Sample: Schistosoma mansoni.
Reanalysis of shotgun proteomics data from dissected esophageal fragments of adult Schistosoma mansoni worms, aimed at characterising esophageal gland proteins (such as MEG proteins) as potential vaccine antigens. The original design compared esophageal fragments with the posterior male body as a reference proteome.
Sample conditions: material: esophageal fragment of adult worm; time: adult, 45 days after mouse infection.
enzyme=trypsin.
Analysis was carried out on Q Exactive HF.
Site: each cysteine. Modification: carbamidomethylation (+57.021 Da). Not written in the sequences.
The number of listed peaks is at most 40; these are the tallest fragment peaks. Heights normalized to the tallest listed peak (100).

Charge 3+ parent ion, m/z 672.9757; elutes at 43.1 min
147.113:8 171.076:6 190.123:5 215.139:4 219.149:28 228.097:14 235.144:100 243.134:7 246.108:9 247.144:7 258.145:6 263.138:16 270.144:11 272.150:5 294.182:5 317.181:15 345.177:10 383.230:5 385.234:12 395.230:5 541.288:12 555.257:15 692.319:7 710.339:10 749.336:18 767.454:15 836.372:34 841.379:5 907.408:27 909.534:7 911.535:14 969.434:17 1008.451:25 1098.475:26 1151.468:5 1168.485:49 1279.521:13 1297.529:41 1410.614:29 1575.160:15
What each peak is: y1 147.113, LE-CO internal 215.139, STG-H2O internal 228.097, a2 235.144, LE internal 243.134, STG internal 246.108, TGV internal 258.145, b2 263.138, y2 294.182, VSTG internal 345.177, y3 395.230, y4 555.257, y5 692.319, y6 749.336, y7 836.372, y8 907.408, y9 1008.451, y10-NH3 1151.468, y10 1168.485, y11-H2O 1279.521, y11 1297.529, y12 1410.614
Peptide matches:
1) YVSTGVLECTASGHCTFK	99%
Formula: C86H133N23O29S2
Calculated mass: 2015.9081 Da
Precursor mass error: -1.4 ppm
Matched intensity: 68%
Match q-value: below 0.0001
Protein match: dihydropyrimidinase (G4VES1)
Residues the ladder does not order: Y1-V2, S3-V6